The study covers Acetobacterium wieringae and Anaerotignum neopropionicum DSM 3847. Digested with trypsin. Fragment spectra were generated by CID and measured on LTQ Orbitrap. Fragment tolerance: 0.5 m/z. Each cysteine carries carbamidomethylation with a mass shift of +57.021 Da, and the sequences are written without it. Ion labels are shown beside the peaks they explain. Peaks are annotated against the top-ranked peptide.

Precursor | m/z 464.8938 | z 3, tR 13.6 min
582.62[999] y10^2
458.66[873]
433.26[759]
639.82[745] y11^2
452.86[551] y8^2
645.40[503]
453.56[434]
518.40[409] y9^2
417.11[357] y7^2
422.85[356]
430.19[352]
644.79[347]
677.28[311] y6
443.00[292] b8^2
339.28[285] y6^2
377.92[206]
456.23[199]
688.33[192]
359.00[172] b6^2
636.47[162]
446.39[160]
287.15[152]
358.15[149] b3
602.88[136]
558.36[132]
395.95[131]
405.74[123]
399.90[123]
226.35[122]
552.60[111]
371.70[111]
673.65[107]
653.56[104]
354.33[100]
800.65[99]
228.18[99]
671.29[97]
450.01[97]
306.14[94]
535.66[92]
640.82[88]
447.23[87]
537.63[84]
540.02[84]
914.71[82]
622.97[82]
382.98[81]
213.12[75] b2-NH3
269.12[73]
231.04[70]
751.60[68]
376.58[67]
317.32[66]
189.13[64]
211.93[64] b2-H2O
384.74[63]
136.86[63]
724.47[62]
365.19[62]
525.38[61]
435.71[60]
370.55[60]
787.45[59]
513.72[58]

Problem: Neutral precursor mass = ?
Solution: Using (m/z − 1.00728) × 3, the mass is 1391.660 Da.

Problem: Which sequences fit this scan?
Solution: NDQMARPAYQAK
Confidence: very strong

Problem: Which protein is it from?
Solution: Propanediol dehydratase medium subunit (pduD, A0A1F2PFP7, Acetobacterium wieringae), residues 178 to 189.

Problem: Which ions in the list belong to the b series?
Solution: b3, b6 and b8.

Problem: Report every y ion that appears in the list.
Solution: y6, y7, y8, y9, y10 and y11.